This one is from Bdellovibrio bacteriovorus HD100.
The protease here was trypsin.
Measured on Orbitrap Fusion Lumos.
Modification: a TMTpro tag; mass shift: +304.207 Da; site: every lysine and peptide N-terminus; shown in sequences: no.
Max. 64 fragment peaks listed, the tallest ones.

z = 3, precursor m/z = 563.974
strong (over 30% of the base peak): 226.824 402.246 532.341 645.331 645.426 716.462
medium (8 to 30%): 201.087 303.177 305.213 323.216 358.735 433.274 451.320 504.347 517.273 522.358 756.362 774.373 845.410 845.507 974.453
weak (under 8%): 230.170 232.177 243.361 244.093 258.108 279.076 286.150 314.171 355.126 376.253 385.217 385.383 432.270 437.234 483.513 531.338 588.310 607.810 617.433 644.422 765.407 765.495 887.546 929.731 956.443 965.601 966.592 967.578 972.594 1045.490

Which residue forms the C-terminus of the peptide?
R, that is, arginine.

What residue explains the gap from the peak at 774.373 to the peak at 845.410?
Between the peaks lies a gap of 71.037, matching alanine (A), for which the residue mass is 71.037.

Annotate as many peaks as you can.
AE internal (201.087), GAD internal (244.093), AEG internal (258.108), y3-NH3 (286.150), y3 (303.177), intact tag (305.213), IAE internal (314.171), b1 (376.253), y4-NH3 (385.217), y4 (402.246), b2 (433.274), a3 (504.347), y5 (517.273), b3 (532.341), y6 (588.310), a4 (617.433), y7 (645.331), b4 (645.426), b5 (716.462), y8-H2O (756.362), y8 (774.373), y9 (845.410), b6 (845.507), y10-H2O (956.443), y10 (974.453), y11 (1045.490)

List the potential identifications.
AGVIAEAEGADVGAR
Confidence: 0.99

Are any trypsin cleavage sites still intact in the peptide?
None were missed.

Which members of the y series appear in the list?
y3, y4, y5, y6, y7, y8, y9, y10 and y11.